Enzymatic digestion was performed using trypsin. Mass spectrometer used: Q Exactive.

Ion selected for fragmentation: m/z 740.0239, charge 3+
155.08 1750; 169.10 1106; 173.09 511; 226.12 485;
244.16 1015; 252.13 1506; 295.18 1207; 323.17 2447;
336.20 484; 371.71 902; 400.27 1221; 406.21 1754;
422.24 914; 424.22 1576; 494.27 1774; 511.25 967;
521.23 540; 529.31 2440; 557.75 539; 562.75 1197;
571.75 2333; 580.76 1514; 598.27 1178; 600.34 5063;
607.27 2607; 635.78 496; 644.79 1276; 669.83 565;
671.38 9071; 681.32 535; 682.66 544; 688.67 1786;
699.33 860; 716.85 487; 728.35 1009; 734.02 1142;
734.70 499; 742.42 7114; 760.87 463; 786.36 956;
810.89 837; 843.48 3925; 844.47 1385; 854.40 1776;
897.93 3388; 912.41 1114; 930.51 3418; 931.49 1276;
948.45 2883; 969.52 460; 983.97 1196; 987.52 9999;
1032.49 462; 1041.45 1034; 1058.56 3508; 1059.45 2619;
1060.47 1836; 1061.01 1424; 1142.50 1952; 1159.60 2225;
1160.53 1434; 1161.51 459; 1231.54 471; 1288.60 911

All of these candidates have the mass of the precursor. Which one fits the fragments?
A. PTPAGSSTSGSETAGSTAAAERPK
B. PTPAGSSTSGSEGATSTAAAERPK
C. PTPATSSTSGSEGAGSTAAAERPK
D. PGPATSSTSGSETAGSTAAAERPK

PGPATSSTSGSETAGSTAAAERPK, listed as D. Matched b and y ions stand at 26 for A, 22 for B, 16 for C and 32 for D.

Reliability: 0.99
Matched peaks:
b2+: 155.08
internal-PA: 169.10
internal-AT: 173.09
internal-GPA: 226.12
y2+: 244.16
b3+: 252.13
a4+: 295.18
b4+: 323.17
y6++: 336.20
y7++: 371.71
y3+: 400.27
b5-H2O+: 406.21
y8++: 422.24
b5+: 424.22
y10++: 494.27
b6+: 511.25
y4+: 529.31
y5+: 600.34
y6+: 671.38
b8-H2O+: 681.32
b8+: 699.33
y15++: 716.85
precursor-H2O+++: 734.02
y7+: 742.42
b9+: 786.36
y17++: 810.89
y8+: 843.48
y18++: 854.40
y19++: 897.93
b11-H2O+: 912.41
y9+: 930.51
y20++: 948.45
y10-H2O+: 969.52
y21++: 983.97
y10+: 987.52
y22++: 1032.49
b12-H2O+: 1041.45
y11+: 1058.56
b12+: 1059.45
y23++: 1061.01
b13-H2O+: 1142.50
y12+: 1159.60
b14+: 1231.54